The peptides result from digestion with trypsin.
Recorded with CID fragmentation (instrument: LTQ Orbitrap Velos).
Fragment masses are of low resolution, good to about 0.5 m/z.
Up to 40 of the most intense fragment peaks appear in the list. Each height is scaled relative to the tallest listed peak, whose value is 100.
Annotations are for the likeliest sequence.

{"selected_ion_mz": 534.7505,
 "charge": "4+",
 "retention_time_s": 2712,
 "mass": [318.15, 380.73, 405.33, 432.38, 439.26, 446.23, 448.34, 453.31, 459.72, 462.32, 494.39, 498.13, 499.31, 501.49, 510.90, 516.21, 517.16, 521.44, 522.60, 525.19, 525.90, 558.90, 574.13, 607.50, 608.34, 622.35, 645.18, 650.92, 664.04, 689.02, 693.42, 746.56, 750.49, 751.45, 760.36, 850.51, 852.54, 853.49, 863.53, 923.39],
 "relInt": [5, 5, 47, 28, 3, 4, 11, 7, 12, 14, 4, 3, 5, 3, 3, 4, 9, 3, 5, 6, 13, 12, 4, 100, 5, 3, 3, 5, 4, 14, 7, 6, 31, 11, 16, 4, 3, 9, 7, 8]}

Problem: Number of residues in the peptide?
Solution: 19 residues long.

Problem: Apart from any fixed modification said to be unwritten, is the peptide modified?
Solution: No.

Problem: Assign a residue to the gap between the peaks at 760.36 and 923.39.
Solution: Difference 163.03, in line with tyrosine (Y) (residue mass 163.06).

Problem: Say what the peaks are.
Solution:
494.39,y8(2+)
558.90,y9(2+) +E
607.50,y10(2+) +P
405.33,y10(3+)
689.02,y11(2+) +Y
459.72,y11(3+)
746.56,y12(2+) +D
517.16,y13(3+) +G
760.36,b8
923.39,b9 +Y
462.32,b9(2+)

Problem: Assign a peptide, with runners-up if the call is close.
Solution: DAKGESGDYPEEVRDAIER
P(correct): 99%
Competing matches: nothing close

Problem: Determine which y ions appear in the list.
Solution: y8, y9, y10, y11, y12 and y13.

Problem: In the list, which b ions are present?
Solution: b8 and b9.